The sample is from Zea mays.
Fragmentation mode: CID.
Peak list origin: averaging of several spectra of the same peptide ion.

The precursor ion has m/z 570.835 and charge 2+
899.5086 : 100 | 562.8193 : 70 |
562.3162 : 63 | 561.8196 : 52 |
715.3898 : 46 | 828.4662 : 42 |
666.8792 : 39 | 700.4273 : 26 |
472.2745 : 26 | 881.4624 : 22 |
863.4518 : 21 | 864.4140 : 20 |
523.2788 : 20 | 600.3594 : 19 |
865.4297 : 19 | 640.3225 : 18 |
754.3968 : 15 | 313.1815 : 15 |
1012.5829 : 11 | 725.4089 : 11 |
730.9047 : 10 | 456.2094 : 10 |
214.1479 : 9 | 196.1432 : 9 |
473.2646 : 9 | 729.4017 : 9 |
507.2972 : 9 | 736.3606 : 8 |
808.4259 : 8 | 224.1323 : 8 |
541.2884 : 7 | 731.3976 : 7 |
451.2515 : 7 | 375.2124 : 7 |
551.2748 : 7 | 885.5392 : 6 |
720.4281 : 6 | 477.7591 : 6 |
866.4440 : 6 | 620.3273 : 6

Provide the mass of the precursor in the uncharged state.
It is 1139.655 Da, since (m/z − 1.00728) × 2 gives that value.

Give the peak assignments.
375.2124: y3 +DIK, 472.2745: y4 +P, 600.3594: y5 +K, 715.3898: y6 +D, 828.4662: y7 +I, 899.5086: y8 +A, 1012.5829: y9 +I, 313.1815: b3 +QIA, 541.2884: b5 +ID, 881.4624: b8 +KPD, 224.1323: b2-H2O, 523.2788: b5-H2O, 863.4518: b8-H2O, 864.4140: b8-NH3, 214.1479: a2, 561.8196: parent-H2O²⁺, 562.3162: parent-NH3²⁺, 562.8193: parent-NH3²⁺+i, 865.4297: b8-NH3+i, 866.4440: b8-NH3+2i

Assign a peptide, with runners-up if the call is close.
QIAIDKPDIK [0.99]

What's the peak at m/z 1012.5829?
m/z 1012.5829 is due to y9, that is, the last 9 residues (IAIDKPDIK), charge 1+.

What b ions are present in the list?
b3, b5 and b8.

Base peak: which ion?
At m/z 899.5086: y8, corresponding to the last 8 residues (AIDKPDIK), charge 1+.